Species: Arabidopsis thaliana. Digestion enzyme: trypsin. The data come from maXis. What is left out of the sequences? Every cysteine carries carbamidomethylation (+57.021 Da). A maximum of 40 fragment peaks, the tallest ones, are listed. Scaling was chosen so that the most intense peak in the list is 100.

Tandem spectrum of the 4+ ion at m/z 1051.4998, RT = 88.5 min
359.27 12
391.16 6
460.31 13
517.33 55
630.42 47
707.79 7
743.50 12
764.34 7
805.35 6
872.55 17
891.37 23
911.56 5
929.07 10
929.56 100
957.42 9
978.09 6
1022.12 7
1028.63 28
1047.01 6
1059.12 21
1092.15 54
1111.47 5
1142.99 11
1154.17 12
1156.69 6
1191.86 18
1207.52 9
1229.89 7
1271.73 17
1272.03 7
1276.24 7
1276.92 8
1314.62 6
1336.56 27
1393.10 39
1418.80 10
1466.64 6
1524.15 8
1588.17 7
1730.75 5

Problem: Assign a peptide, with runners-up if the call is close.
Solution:
1. AHAEDFDAEEGELIKEENEQEEEIFDQVGEILGTLVK [confident]

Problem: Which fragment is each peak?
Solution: y3+ 359.27; y4+ 460.31; y5+ 517.33; y6+ 630.42; b13++ 707.79; y7+ 743.50; b14++ 764.34; b21+++ 805.35; y8+ 872.55; b23+++ 891.37; y9-H2O+ 911.56; b24+++ 929.07; y9+ 929.56; b17++ 957.42; b25+++ 978.09; y10+ 1028.63; prec-H2O++++ 1047.01; b27+++ 1059.12; b28+++ 1092.15; b20++ 1142.99; b30+++ 1154.17; y11+ 1156.69; b31+++ 1191.86; b21++ 1207.52; y12+ 1271.73; b22++ 1272.03; b23++ 1336.56; b24++ 1393.10; y13+ 1418.80; b25++ 1466.64; b26++ 1524.15; b27++ 1588.17; b30++ 1730.75

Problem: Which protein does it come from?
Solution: Emb2734 (AXX17_At5g19740, A0A178UQ41), residues 834 to 870 (other genes whose proteins hold it: 1).

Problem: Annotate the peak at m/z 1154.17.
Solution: At m/z 1154.17 the ion is b30+++, which denotes the first 30 residues (AHAEDFDAEEGELIKEENEQEEEIFDQVGE), charge 3+.

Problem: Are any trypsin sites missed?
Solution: 1 (after K15).

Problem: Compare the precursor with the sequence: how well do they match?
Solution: The calculated m/z equals 1051.4998; accordingly, the error equals 0.0 ppm.